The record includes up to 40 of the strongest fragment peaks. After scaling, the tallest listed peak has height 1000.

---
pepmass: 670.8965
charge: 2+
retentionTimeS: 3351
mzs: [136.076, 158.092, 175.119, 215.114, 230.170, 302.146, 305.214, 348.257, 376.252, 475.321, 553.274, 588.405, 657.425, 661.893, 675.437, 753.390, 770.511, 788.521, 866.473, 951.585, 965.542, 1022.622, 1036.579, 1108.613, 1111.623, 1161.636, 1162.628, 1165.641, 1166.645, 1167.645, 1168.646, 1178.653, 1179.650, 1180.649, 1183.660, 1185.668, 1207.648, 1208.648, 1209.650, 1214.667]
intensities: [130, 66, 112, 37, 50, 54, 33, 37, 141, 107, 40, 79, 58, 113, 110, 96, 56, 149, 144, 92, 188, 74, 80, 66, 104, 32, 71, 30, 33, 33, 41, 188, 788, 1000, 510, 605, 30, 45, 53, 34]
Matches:
- [+304.2071]-AVLSLYASGR [99%]
Modifications: a TMTpro tag on the N-terminus
Precursor mass error: +0.0 ppm
Neutral mass: 1339.778 Da
Fragment annotation:
mz,ion
965.542,y9
788.521,b5
866.473,y8
376.252,b1
136.076,Imm-Y
661.893,p-H2O++
175.119,y1
675.437,b4
475.321,b2
753.390,y7
951.585,b6
588.405,b3
1022.622,b7
158.092,y1-NH3
657.425,b4-H2O
770.511,b5-H2O
302.146,y3-NH3
553.274,y5
348.257,a1
215.114,y2-NH3
305.214,cleaved tag

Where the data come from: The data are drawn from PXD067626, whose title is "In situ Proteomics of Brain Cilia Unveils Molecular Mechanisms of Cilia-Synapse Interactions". Sample source (organism): Mus musculus. Experimental condition: extract: streptavidin-enriched biotinylated proteins; fraction: fraction 10. The sample was digested using trypsin. Ions fragmented via HCD.